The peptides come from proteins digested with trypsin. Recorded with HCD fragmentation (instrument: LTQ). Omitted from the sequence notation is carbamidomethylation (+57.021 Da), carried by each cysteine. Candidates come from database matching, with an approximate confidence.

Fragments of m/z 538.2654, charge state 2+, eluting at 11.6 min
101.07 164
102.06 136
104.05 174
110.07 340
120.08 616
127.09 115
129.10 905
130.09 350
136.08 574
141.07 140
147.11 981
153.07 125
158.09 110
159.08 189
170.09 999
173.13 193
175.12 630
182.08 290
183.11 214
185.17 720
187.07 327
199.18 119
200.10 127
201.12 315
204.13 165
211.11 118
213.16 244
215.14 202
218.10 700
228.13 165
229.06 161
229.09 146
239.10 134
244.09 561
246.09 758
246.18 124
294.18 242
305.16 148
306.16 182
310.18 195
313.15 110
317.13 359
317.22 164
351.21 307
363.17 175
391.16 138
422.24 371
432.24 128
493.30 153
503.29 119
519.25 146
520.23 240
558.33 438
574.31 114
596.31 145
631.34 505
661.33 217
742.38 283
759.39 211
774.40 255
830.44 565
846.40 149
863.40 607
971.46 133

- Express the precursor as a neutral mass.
  Computed: 1074.516 Da. Method: (m/z − 1.00728) × 2.

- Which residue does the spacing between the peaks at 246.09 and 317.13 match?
  The two peaks differ by 71.04; this matches alanine (A), residue mass 71.04.

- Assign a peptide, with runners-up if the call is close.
  1) NMAQGAADAVK, 0.99

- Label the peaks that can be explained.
    147.11 y1
  246.18 y2
  317.22 y3
  432.24 y4
  631.34 y7
  759.39 y8
  830.44 y9
  246.09 b2
  317.13 b3
  129.10 y1-H2O
  130.09 y1-NH3
  742.38 y8-NH3
  229.06 b2-NH3
  218.10 a2
  200.10 internal GAA
  101.07 immonium Q
  104.05 immonium M